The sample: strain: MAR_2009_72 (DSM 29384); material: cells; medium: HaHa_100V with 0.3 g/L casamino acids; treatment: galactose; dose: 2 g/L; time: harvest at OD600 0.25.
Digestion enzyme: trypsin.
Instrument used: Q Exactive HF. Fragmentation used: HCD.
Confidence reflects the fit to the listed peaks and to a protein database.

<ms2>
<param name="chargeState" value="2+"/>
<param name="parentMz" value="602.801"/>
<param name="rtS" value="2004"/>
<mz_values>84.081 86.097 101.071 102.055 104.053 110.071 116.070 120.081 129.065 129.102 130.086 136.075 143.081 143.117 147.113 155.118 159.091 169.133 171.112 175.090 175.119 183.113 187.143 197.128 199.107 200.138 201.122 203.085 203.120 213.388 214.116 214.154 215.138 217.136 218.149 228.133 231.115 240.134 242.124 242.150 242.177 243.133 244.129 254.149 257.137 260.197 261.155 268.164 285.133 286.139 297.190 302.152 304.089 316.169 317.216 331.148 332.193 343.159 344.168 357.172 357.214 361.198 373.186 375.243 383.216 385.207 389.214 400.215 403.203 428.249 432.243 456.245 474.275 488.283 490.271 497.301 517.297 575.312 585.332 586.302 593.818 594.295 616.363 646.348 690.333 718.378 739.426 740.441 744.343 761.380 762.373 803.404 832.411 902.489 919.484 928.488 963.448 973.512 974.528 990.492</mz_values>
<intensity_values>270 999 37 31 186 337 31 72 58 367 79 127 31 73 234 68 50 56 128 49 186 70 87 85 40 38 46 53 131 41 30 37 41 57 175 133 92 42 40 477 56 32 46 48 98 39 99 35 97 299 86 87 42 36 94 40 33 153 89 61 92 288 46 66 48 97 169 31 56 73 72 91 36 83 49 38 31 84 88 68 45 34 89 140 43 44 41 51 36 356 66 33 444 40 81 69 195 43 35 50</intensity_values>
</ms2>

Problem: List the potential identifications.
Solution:
#1 AGLMADASVGGQK: 0.99

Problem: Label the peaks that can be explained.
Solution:
84.08	immonium K-NH3
86.10	immonium L/I
101.07	a2
104.05	immonium M
129.07	b2
129.10	y1-H2O
130.09	y1-NH3
147.11	y1
214.12	internal VGG
214.15	a3
242.15	b3
244.13	internal SVG
302.15	internal GLM
316.17	internal LMA
332.19	y3
373.19	b4
389.21	y4
488.28	y5
575.31	y6
594.30	prec-NH3^2+
646.35	y7
744.34	y8-NH3
761.38	y8
832.41	y9
963.45	y10

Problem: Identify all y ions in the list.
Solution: y1, y3, y4, y5, y6, y7, y8, y9 and y10.

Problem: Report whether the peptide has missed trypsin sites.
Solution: The peptide contains none.